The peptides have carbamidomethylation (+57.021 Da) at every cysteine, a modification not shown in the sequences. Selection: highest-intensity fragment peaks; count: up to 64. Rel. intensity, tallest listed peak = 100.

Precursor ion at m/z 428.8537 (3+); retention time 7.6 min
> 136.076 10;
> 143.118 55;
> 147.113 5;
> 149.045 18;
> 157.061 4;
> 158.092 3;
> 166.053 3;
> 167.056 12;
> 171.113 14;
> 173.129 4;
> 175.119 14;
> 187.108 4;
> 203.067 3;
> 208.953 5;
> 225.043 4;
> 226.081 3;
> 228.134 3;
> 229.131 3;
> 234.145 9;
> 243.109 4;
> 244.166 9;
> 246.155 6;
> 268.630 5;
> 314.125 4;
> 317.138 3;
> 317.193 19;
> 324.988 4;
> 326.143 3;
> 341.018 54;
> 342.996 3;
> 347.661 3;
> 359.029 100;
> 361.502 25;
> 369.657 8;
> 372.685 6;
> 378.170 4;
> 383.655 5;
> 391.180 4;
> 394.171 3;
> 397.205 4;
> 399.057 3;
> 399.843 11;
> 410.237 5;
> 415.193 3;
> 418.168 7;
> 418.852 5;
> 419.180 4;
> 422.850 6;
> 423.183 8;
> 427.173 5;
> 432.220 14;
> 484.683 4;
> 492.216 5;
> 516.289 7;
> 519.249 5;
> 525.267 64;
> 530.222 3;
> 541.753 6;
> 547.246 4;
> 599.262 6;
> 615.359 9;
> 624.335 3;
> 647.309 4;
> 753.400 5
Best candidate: unassigned

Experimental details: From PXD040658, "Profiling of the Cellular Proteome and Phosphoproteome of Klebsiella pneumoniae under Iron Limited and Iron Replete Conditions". The sample is from Escherichia coli. Recorded for this sample: strain: ATCC 700721; material: cells; treatment: iron replete (10 µM FeSO4); medium: M9 minimal medium; extract: phosphopeptide enrichment (TiO2). Proteins were cut into peptides with trypsin. Acquisition details: instrument Orbitrap Exploris 240, fragmentation HCD.